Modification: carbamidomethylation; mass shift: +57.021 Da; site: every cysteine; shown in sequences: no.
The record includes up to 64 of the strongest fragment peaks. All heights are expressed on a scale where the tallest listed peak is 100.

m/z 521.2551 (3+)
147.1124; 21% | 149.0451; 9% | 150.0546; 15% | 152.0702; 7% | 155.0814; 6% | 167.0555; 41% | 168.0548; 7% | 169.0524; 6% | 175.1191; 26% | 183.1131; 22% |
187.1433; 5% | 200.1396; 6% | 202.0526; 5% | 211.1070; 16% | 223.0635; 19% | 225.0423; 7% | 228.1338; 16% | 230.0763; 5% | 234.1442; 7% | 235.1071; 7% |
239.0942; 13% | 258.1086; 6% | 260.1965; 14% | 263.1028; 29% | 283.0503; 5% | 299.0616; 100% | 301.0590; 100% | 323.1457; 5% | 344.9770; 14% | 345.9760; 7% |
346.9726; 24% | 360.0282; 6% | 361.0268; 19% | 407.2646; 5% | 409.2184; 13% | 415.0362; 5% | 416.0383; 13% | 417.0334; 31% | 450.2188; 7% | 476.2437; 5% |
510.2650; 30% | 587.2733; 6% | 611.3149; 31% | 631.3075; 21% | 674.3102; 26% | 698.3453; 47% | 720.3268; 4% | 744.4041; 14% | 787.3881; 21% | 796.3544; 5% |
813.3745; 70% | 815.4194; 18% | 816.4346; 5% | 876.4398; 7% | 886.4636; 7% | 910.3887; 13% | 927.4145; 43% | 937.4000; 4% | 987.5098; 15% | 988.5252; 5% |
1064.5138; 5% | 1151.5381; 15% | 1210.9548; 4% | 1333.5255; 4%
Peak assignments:
147.11: y1
155.08: b2-CH4SO
234.14: y2
450.22: y4
587.27: y5
674.31: y6
787.39: y7
886.46: y8
987.51: y9
Match: AM(ox)GAEVTVLSHSESK
P(correct): 0.90
Mods: oxidation on M2 | Error: -1.2 ppm | Share of listed intensity explained: 11% | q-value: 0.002 | Source protein: NADP-dependent alcohol dehydrogenase (adhA, Q6MPF5) | Protein's organism: Bdellovibrio bacteriovorus | Observed mass: 1560.743 Da | Order not shown by the fragments: A1-V6, S12-E13

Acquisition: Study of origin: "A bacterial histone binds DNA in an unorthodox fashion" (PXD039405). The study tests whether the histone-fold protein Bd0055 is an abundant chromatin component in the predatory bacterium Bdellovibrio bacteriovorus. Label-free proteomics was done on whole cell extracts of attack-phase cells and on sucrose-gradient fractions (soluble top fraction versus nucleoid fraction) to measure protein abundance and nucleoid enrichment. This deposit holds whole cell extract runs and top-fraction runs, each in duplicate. Recorded for this sample: organism: Bdellovibrio bacteriovorus; material: cells; extract: whole cell extract; method: Q Exactive, HCD, 120 min gradient. Protease for the digest: trypsin. These are HCD spectra.